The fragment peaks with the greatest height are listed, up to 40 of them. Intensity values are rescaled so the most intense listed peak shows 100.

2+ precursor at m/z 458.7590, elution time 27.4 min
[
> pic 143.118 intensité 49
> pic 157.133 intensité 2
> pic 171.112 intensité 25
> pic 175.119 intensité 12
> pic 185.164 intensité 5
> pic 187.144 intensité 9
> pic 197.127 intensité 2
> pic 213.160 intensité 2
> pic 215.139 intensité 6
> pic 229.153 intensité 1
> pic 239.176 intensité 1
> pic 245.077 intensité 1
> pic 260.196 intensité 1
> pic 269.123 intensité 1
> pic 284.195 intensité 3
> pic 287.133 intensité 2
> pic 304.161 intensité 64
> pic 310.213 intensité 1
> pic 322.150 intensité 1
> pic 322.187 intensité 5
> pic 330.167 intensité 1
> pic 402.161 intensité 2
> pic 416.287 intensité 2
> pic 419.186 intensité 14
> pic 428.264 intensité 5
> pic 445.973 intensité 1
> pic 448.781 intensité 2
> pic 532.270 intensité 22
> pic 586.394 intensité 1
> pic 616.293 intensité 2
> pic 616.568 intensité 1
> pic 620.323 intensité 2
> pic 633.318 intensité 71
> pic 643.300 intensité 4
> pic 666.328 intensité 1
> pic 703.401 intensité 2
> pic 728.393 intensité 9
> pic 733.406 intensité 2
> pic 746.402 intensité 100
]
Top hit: VAISELER
How sure: 45%
Not ruled out: VALSEIER, probability 45%
The sequence fits with Ile and with Leu.
Peak assignments (top candidate): 746.402 -> y_6; 633.318 -> y_5; 304.161 -> y_2; 143.118 -> a_2; 171.112 -> b_2; 175.119 -> y_1; 728.393 -> y_6-H2O; 284.195 -> b_3; 287.133 -> y_2-NH3; 616.293 -> y_5-NH3; 330.167 -> ISE internal

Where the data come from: Source species: Arabidopsis thaliana. Enzyme: trypsin.